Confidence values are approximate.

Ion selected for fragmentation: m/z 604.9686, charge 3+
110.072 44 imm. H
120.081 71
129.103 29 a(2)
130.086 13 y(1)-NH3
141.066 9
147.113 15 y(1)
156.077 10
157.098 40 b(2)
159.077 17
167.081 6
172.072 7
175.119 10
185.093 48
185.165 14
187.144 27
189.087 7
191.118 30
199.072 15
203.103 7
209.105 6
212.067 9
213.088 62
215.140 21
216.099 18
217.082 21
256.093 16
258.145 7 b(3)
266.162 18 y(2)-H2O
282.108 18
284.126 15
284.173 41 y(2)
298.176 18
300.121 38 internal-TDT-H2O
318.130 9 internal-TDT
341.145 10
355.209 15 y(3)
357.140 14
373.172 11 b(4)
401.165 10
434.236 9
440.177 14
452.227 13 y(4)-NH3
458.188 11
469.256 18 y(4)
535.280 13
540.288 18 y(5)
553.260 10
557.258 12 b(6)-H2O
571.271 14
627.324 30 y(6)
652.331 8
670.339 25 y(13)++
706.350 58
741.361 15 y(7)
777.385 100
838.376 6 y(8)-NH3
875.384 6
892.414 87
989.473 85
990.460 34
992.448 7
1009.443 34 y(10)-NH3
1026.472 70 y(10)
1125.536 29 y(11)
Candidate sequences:
  VGTDTTLVGNNNSANAHK: almost certain, 99%
Formula: C73H121N25O29 | Calculated mass: 1811.8762 Da | Bonds covered: 13 of 17 | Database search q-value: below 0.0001 | Neutral mass: 1811.884 Da | Order not fixed by the main ion series: V1-G2, T6-L7, G9-N11
Another precursor seems to contribute: FAPDAGNTTASR, 2+, precursor 604.29. Ions: y(1) 175.12, y(4) 434.24, y(5) 535.28, y(7) 706.35, y(8) 777.39, b(9) 875.38, y(9) 892.41

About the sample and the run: Sample details: material: cell pellet. Enzyme: trypsin. Instrument used: Q Exactive.